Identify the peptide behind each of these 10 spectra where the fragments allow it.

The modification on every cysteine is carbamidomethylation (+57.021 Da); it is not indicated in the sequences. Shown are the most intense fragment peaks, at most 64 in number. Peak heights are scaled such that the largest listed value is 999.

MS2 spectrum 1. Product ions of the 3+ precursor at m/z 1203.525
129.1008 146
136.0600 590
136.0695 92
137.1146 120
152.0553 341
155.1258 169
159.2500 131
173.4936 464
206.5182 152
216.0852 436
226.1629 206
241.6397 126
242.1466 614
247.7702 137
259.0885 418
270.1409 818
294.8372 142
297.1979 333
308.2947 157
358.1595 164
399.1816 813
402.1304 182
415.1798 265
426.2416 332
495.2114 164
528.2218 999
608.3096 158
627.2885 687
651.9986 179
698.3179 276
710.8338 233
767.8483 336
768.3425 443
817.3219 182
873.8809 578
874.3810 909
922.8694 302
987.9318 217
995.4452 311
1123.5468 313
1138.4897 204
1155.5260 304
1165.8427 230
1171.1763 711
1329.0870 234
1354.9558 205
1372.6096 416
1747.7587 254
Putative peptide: unidentified

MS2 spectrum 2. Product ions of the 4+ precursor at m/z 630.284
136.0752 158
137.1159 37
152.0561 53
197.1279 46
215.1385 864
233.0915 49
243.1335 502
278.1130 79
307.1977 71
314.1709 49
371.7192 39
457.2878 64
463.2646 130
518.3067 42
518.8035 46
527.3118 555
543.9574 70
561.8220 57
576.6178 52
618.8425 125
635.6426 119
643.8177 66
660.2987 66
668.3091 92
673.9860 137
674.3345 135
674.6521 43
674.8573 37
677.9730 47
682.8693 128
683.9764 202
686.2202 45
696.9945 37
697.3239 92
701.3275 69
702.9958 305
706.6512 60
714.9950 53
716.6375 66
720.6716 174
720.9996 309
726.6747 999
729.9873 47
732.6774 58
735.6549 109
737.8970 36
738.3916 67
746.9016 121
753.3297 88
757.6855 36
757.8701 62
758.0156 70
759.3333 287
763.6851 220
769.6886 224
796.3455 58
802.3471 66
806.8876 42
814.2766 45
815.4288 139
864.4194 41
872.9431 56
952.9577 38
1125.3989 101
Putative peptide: LEASDCDHQQNS(ph)PTLERPGRK
Chance of being right: 0.98
Could also be: nothing close
Ions assigned: y4 = 457.2878 | y5^2+ +R = 307.1977 | y6^2+ +E = 371.7192 | y9^2+ +PTL = 527.3118 | y14^2+ = 864.4194 | y14^3+ = 576.6178 | y18^3+ = 735.6549 | y19^3+ +A = 759.3333 | y20^3+ +E = 802.3471 | b2 +LE = 243.1335 | b3 +A = 314.1709 | y9-H2O^2+ = 518.3067 | y9-NH3^2+ = 518.8035 | y10-H3PO4^2+ = 561.8220 | y11-H3PO4^2+ = 618.8425 | y12-H3PO4^2+ = 682.8693 | y13-H3PO4^2+ = 746.9016 | y14-H3PO4^2+ = 815.4288 | y15-H3PO4^2+ = 872.9431 | y16-H3PO4^2+ = 952.9577 | a2 = 215.1385

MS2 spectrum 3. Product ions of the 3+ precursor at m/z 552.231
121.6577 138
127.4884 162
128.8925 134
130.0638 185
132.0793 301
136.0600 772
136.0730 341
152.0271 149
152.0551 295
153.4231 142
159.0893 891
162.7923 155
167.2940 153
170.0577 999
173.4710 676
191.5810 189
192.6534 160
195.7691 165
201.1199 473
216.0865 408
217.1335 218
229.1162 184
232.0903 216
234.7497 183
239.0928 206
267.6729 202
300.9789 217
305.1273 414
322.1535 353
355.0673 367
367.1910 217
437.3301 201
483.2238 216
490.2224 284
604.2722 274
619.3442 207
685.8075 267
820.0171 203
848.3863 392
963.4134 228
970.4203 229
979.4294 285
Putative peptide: WYDLMDNK(+8)DK(+8)GSS(ph)
Chance of being right: 0.70
Could also be: WYDLMDNK(+8)DK(+8)GS(ph)S (prob. 0.25)
Too few site-determining ions to place the modification firmly.
Ions assigned, assuming the first: y3-H3PO4 = 232.0903 | y5-H3PO4 = 483.2238 | y6-H3PO4 = 619.3442 | y7-H3PO4^2+ = 367.1910 | y8-H3PO4 = 848.3863 | y9-H3PO4 = 979.4294 | y9-H3PO4^2+ = 490.2224 | y11-H3PO4^2+ = 604.2722 | y12-H3PO4^2+ = 685.8075 | a2 = 322.1535 | imm. Y = 136.0730 | imm. W = 159.0893

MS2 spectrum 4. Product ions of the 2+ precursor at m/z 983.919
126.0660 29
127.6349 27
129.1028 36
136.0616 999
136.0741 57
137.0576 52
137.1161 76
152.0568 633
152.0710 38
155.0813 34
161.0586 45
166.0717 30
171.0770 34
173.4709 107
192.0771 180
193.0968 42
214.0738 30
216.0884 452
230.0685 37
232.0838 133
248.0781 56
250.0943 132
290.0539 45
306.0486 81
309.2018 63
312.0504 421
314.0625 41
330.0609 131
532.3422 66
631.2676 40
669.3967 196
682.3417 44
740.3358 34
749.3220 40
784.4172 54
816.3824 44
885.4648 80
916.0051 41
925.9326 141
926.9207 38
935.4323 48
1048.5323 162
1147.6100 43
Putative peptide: none found

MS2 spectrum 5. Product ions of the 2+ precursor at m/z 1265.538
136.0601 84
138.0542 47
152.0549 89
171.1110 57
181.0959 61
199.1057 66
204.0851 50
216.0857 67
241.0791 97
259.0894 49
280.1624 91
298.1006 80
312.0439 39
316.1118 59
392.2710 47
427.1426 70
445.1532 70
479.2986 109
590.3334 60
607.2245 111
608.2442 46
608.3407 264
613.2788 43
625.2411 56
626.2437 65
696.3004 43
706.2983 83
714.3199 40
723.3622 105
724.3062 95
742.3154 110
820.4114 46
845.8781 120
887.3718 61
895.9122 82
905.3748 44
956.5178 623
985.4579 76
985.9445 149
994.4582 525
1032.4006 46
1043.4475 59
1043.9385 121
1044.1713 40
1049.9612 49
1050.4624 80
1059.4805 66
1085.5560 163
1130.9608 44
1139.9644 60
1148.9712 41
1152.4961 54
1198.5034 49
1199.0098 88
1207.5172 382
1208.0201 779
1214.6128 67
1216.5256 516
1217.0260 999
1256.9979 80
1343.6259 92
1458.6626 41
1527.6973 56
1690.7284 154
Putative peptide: EGEEPTVYS(ph)DEEEPK(+8)DESAR(+10)K(+8)
Chance of being right: 0.99
Could also be: nothing close
Ions assigned: y3 +AR(+10)K(+8) = 392.2710 | y4 +S = 479.2986 | y5 +E = 608.3407 | y6 +D = 723.3622 | y8 +PK(+8) = 956.5178 | y9 +E = 1085.5560 | y10 +E = 1214.6128 | y11 +E = 1343.6259 | y12 +D = 1458.6626 | y17^2+ = 1043.4475 | b3 +EGE = 316.1118 | b4 +E = 445.1532 | b7 +PTV = 742.3154 | b8 +Y = 905.3748 | y5-H2O = 590.3334 | y13-H3PO4 = 1527.6973 | y14-H3PO4 = 1690.7284 | y14-H3PO4^2+ = 845.8781 | y16-H2O^2+ = 985.9445 | y17-H3PO4^2+ = 994.4582 | b3-H2O = 298.1006 | b4-H2O = 427.1426 | b6-H2O = 625.2411 | b7-H2O = 724.3062 | b8-H2O = 887.3718 | a7 = 714.3199 | precursor-H3PO4^2+ = 1216.5256 | precursor-NH3^2+ = 1256.9979 | int(PT-CO) = 171.1110 | int(PT-H2O) = 181.0959 | int(PT) = 199.1057 | int(EE-H2O) = 241.0791 | int(EE) = 259.0894 | y17^2+ 13C = 1043.9385 | precursor-H3PO4^2+ 13C = 1217.0260

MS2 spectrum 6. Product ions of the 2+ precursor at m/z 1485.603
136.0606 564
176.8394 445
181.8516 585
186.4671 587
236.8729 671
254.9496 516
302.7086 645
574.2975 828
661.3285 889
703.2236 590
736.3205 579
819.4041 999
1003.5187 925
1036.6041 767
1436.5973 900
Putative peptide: unassigned

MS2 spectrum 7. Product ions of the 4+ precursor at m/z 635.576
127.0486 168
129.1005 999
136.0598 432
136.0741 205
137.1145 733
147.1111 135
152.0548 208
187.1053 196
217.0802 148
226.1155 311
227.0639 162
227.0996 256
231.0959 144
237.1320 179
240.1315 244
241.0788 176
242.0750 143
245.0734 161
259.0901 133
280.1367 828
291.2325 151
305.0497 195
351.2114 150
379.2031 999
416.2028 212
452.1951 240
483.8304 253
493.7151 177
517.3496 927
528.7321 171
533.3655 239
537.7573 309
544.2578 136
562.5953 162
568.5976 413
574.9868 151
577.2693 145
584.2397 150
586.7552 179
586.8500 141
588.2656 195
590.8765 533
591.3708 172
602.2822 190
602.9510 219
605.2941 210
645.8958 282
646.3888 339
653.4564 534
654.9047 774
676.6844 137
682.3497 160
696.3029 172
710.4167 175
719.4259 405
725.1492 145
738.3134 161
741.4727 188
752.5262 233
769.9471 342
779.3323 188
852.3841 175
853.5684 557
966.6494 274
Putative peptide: AAHVPENS(ph)DTEQDVLTVK(+8)PVR(+10)K(+8)
Chance of being right: 0.98
Could also be: nothing close
Ions assigned: y4 = 517.3496 | y5 +K(+8) = 653.4564 | y6 +V = 752.5262 | y7 +T = 853.5684 | y8 +L = 966.6494 | y8^2+ = 483.8304 | y9^2+ +V = 533.3655 | y10^2+ +D = 590.8765 | y11^2+ +Q = 654.9047 | y12^2+ +E = 719.4259 | y13^2+ +T = 769.9471 | b3 +AAH = 280.1367 | b4 +V = 379.2031 | b6 +PE = 605.2941 | y1-H2O = 137.1145 | y11-H2O^2+ = 645.8958 | y11-NH3^2+ = 646.3888 | y12-H2O^2+ = 710.4167 | b9-H3PO4^2+ = 452.1951 | b14-H3PO4^2+ = 738.3134 | a4 = 351.2114 | int(DT) = 217.0802 | int(PE) = 227.0996 | int(TE) = 231.0959 | int(HV) = 237.1320 | y10^2+ 13C = 591.3708

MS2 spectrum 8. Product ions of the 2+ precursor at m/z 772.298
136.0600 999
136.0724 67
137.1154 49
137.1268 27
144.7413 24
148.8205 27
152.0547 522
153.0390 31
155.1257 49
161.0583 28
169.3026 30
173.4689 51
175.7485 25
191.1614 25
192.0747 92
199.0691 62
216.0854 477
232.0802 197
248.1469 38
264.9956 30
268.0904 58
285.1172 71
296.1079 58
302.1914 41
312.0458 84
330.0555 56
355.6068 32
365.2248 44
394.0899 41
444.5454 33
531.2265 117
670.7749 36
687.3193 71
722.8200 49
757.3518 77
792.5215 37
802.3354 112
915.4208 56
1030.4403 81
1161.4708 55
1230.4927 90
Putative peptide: SQS(ph)MDIDGVSCEK(+8)
Chance of being right: 0.95
Could also be: nothing close
Ions assigned: y1 +K(+8) = 155.1257 | y4 +SCE = 531.2265 | y6 +GV = 687.3193 | y7 +D = 802.3354 | y8 +I = 915.4208 | y9 +D = 1030.4403 | y10 +M = 1161.4708 | y1-H2O = 137.1154 | y11-H3PO4 = 1230.4927 | b2-NH3 = 199.0691 | b3-H3PO4 = 285.1172

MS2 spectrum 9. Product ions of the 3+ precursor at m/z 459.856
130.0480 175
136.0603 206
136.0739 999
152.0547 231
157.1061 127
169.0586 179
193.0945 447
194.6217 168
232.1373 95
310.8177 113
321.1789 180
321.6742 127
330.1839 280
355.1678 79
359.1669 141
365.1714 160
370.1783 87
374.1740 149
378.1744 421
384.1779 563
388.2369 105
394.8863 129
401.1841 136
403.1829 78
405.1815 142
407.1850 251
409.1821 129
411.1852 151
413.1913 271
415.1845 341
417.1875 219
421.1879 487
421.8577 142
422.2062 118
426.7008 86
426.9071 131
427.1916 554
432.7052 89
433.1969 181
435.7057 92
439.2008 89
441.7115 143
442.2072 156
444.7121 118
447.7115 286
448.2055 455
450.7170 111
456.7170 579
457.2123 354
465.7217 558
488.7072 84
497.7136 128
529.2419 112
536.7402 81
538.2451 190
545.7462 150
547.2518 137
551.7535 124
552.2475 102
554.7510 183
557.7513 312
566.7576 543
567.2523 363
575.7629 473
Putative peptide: (ac)-SGYSS(ph)DRDRGR
Chance of being right: 0.80
Could also be: (ac)-SGYS(ph)SDRDRGR (prob. 0.15)
Too few site-determining ions to place the modification firmly.
Ions assigned, assuming the first: y2 +GR = 232.1373 | y3 +R = 388.2369 | y3^2+ = 194.6217 | y5^2+ +RD = 330.1839 | b1 +(ac)-S = 130.0480 | y1-H2O = 157.1061 | y5-H2O^2+ = 321.1789 | y5-NH3^2+ = 321.6742 | y7-H3PO4^2+ = 422.2062 | y8-H3PO4^2+ = 465.7217 | y9-H3PO4^2+ = 547.2518 | y10-H3PO4^2+ = 575.7629 | b2-H2O = 169.0586 | precursor-H3PO4^3+ = 427.1916 | imm. Y = 136.0739

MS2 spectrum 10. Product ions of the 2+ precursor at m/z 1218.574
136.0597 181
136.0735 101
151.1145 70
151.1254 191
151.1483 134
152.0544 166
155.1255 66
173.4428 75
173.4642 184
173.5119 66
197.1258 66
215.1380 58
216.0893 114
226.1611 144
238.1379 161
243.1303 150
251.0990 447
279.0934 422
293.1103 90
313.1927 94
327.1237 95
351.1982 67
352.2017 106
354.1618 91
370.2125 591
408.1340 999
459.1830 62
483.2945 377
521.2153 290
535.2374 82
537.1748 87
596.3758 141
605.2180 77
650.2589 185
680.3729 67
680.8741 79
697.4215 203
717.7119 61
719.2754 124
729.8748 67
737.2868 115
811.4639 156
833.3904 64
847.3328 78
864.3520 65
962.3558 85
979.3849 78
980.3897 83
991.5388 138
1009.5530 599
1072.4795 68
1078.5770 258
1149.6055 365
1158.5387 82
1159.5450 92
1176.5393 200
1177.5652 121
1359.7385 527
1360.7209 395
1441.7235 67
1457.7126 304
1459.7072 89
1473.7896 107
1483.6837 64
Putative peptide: DYEIESQNPLAS(ph)PTNTLLGSAK(+8)
Chance of being right: 0.99
Could also be: nothing close
Ions assigned: y1 +K(+8) = 155.1255 | y2 +A = 226.1611 | y3 +S = 313.1927 | y4 +G = 370.2125 | y5 +L = 483.2945 | y6 +L = 596.3758 | y7 +T = 697.4215 | y8 +N = 811.4639 | y10 +PT = 1009.5530 | y14 = 1457.7126 | b2 +DY = 279.0934 | b3 +E = 408.1340 | b4 +I = 521.2153 | b5 +E = 650.2589 | b6 +S = 737.2868 | b8 +QN = 979.3849 | y4-H2O = 352.2017 | y10-H2O = 991.5388 | y11-H3PO4 = 1078.5770 | y11-H2O = 1158.5387 | y11-NH3 = 1159.5450 | y12-H3PO4 = 1149.6055 | y14-H3PO4 = 1359.7385 | y14-H3PO4^2+ = 680.3729 | y15-H3PO4 = 1473.7896 | b6-H2O = 719.2754 | b7-H2O = 847.3328 | b8-NH3 = 962.3558 | a2 = 251.0990 | int(TL-H2O) = 197.1258 | int(TL) = 215.1380 | int(EI) = 243.1303 | int(YE) = 293.1103 | int(ESQN) = 459.1830 | int(YEIE) = 535.2374 | imm. Y = 136.0735 | y14-H3PO4^2+ 13C = 680.8741 | b8 13C = 980.3897 | y14-H3PO4 13C = 1360.7209

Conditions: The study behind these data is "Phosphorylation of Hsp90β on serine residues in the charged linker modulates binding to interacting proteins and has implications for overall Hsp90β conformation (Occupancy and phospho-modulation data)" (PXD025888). Species sampled: Homo sapiens. Spectrometer: Orbitrap Fusion.